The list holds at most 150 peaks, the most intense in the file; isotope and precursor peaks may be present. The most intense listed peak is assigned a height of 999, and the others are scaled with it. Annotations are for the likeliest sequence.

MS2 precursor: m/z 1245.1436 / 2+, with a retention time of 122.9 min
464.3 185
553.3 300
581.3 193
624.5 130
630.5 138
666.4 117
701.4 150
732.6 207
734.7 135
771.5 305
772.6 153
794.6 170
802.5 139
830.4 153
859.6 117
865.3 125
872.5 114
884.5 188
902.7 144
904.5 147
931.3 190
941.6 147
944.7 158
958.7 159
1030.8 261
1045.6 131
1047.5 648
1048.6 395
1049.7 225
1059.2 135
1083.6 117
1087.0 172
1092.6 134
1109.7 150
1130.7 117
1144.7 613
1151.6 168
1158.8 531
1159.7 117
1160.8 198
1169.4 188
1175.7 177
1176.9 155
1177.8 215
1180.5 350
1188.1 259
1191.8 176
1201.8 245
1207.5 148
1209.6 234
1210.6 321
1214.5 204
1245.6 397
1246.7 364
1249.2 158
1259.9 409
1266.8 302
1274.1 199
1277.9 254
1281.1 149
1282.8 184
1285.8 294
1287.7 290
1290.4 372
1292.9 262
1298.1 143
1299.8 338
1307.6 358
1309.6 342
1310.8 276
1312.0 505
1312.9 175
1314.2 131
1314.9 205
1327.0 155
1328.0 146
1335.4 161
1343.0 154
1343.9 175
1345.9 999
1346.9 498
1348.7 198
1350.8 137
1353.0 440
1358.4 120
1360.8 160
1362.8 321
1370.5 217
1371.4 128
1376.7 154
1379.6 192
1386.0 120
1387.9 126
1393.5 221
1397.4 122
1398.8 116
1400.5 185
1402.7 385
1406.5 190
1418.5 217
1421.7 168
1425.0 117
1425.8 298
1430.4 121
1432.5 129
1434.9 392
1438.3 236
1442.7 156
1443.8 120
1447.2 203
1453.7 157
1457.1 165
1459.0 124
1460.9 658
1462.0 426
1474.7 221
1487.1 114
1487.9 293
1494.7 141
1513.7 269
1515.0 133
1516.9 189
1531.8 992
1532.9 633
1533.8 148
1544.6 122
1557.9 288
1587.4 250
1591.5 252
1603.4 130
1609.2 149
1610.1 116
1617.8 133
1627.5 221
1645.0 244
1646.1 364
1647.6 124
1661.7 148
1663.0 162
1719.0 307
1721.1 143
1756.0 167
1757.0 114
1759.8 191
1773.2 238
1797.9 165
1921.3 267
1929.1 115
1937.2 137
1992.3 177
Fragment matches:
m/z 553.3: y5
m/z 624.5: y6
m/z 771.5: y7
m/z 884.5: y8
m/z 1047.5: y9
m/z 1175.7: y10
m/z 1345.9: y12
m/z 1460.9: y13
m/z 1531.8: y14
m/z 1645.0: y15
m/z 1773.2: y16
m/z 958.7: b9
m/z 1144.7: b11
m/z 1201.8: b12
m/z 1314.9: b13
m/z 1719.0: b16
m/z 1937.2: b18
m/z 941.6: b9-17
m/z 1425.8: b14-17
m/z 772.6: y7 M+1
m/z 1048.6: y9 M+1
m/z 1176.9: y10 M+1
m/z 1346.9: y12 M+1
m/z 1462.0: y13 M+1
m/z 1532.9: y14 M+1
What it could be:
1) LGNVDAFQLADGLQYIFAHVGQL | very high, 99%
Chemical formula: C115H173N29O33 | Mass error: -1.0 ppm | Matched intensity: 27% | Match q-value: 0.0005 | Protein's organism: Homo sapiens | Neutral mass: 2488.273 Da | Specificity: one end was not made by the enzyme | Stretches of unproven order: L1-F7, H19-L23

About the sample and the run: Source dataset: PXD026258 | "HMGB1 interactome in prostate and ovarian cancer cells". In terms of species, the sample is from Homo sapiens. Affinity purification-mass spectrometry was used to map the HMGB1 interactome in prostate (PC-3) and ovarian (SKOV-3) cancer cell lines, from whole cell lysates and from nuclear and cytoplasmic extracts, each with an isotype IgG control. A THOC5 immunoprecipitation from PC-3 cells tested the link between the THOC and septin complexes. Recorded for this sample: material: cancer cells. The proteins were cleaved with trypsin. Instrument: LTQ Orbitrap Velos, CID. Expect fragment mass errors of up to 0.5 m/z.